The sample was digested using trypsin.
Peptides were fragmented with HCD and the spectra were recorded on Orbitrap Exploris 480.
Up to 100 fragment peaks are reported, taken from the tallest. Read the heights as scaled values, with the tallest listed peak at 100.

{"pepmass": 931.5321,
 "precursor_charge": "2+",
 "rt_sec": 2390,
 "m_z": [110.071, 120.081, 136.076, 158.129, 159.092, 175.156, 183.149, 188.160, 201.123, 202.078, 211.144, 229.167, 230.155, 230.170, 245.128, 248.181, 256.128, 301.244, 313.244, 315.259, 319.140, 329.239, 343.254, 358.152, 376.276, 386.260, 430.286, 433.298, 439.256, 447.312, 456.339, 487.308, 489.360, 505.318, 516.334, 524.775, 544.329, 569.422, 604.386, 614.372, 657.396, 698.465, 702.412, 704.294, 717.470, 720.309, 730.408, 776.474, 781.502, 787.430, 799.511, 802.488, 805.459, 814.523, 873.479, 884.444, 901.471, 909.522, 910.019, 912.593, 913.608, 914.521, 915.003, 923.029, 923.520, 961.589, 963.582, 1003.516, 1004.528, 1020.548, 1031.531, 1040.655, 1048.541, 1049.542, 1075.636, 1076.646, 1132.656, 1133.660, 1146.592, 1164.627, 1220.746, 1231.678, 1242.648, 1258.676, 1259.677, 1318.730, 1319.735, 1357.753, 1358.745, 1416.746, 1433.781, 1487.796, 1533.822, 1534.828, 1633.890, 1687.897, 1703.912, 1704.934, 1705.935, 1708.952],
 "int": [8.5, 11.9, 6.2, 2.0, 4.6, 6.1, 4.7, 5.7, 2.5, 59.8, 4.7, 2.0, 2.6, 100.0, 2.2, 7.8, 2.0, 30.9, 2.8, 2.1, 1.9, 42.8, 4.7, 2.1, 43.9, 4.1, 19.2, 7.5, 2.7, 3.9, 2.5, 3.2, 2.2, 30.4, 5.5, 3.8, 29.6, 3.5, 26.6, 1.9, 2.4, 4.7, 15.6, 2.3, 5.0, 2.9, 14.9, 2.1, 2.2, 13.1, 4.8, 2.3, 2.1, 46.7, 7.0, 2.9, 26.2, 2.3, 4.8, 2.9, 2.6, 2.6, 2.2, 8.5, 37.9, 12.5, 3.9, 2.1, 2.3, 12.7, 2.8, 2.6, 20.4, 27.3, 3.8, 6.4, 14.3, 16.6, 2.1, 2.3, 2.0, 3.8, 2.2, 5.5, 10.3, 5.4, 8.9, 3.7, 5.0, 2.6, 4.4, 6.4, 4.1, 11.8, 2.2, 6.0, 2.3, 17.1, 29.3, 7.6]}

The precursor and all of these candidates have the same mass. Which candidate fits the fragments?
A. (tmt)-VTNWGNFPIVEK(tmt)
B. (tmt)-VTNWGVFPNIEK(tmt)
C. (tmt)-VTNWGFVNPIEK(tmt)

Choice A ((tmt)-VTNWGNFPIVEK(tmt)).

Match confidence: 99%
Fragment ions: 376.276 y(1), 505.318 y(2), 604.386 y(3), 717.470 y(4), 814.523 y(5), 961.589 y(6), 1075.636 y(7), 1132.656 y(8), 1318.730 y(9), 1533.822 y(11), 329.239 b(1), 430.286 b(2), 544.329 b(3), 730.408 b(4), 787.430 b(5), 901.471 b(6), 1048.541 b(7), 1258.676 b(9), 1357.753 b(10), 487.308 y(2)-H2O, 884.444 b(6)-NH3, 301.244 a(1), 516.334 a(3), 702.412 a(4), 873.479 a(6), 1020.548 a(7), 183.149 internal-PI-CO, 211.144 internal-PI, 245.128 internal-FP, 319.140 internal-GNF, 358.152 internal-NWG, 439.256 internal-PIVE, 120.081 imm(F), 159.092 imm(W), 230.170 whole tag, 1133.660 y(8)+i, 1358.745 b(10)+i